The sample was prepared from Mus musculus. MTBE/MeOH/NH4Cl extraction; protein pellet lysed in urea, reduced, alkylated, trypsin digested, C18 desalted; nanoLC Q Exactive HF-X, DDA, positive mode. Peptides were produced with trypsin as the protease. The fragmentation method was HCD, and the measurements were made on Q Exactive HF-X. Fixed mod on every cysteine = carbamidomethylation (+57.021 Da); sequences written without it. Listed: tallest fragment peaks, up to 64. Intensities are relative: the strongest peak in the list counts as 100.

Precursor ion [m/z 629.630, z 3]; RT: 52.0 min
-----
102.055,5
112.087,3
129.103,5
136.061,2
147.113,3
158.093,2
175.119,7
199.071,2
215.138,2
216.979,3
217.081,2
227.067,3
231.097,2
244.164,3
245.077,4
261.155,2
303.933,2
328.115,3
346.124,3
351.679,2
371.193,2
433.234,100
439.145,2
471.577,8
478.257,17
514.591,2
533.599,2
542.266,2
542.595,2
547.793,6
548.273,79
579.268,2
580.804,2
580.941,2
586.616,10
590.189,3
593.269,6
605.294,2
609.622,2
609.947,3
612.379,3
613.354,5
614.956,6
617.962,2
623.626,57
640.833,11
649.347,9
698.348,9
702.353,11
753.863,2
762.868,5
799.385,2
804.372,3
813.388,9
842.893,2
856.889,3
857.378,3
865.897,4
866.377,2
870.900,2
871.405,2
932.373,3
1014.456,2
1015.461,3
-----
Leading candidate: EDTEDWRPRPGTGQSR, probability 99%
Bonds covered: 9 of 15 | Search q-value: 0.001 | Source protein: PDZ and LIM domain protein 7 (Pdlim7, Q3TJD7) | Protein positions: 150-165 | Species: Mus musculus | Neutral mass: 1885.868 Da
Identified fragments: y1+ +R (175.119), y5+ (548.273), y6+ +G (605.294), y7+ +P (702.353), y7++ (351.679), y9++ +PR (478.257), y11++ +WR (649.347), y13+++ +ED (514.591), y15+++ +DT (586.616), b2+ +ED (245.077), b3+ +T (346.124), b5+ +ED (590.189), b7+ +WR (932.373), b9++ +PR (593.269), b15++ (856.889), y1-NH3+ (158.093), y10-NH3++ (547.793), y11-NH3++ (640.833), y12-NH3++ (698.348), y13-NH3++ (762.868), y14-NH3++ (813.388), y15-NH3++ (870.900), b2-H2O+ (227.067), b3-H2O+ (328.115), b14-H2O++ (804.372), a1+ (102.055), a2+ (217.081), precursor-H2O+++ (623.626), internal-TE (231.097), imm. R-NH3 (112.087), y15-NH3++ isotope (871.405)